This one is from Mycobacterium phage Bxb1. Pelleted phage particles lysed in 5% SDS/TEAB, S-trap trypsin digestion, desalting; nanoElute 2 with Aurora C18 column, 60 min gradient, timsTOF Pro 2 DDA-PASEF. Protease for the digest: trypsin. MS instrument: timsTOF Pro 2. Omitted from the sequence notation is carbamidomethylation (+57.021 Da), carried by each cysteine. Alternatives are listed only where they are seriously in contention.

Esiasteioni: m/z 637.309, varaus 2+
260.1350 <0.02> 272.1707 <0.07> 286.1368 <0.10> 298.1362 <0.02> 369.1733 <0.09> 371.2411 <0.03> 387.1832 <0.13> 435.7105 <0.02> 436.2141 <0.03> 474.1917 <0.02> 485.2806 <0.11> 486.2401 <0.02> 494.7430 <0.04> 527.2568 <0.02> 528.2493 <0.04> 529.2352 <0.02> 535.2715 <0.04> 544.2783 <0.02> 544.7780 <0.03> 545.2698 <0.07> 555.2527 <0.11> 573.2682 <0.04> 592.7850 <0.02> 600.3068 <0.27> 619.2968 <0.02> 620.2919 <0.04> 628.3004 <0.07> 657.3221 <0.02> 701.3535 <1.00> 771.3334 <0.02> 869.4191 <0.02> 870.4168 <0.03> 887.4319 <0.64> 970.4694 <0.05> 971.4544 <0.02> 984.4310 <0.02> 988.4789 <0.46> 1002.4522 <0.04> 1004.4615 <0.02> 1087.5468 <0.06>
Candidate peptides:
1. ADVTWTDNVPR - 0.99
Formula: C55H84N16O19 | Bonds covered: 8 of 10 | Protein match: Minor tail protein (29, Q9B092) | Protein positions: 386-396 | Species: Mycobacterium phage | Measured neutral mass: 1272.603 Da
Peak labels:
260.1350 <0.02>[?] 272.1707 <0.07>[y2+] 286.1368 <0.10>[b3+] 298.1362 <0.02>[?] 369.1733 <0.09>[b4-H2O+] 371.2411 <0.03>[y3+] 387.1832 <0.13>[b4+] 435.7105 <0.02>[y7-NH3++] 436.2141 <0.03>[?] 474.1917 <0.02>[?] 485.2806 <0.11>[y4+] 486.2401 <0.02>[?] 494.7430 <0.04>[y8++] 527.2568 <0.02>[?] 528.2493 <0.04>[?] 529.2352 <0.02>[?] 535.2715 <0.04>[y9-H2O++] 544.2783 <0.02>[y9++] 544.7780 <0.03>[?] 545.2698 <0.07>[a5+] 555.2527 <0.11>[b5-H2O+] 573.2682 <0.04>[b5+] 592.7850 <0.02>[y10-H2O++] 600.3068 <0.27>[y5+] 619.2968 <0.02>[?] 620.2919 <0.04>[?] 628.3004 <0.07>[p-H2O++] 657.3221 <0.02>[?] 701.3535 <1.00>[y6+] 771.3334 <0.02>[b7-H2O+] 869.4191 <0.02>[y7-H2O+] 870.4168 <0.03>[?] 887.4319 <0.64>[y7+] 970.4694 <0.05>[y8-H2O+] 971.4544 <0.02>[y8-NH3+] 984.4310 <0.02>[b9-H2O+] 988.4789 <0.46>[y8+] 1002.4522 <0.04>[b9+] 1004.4615 <0.02>[?] 1087.5468 <0.06>[y9+]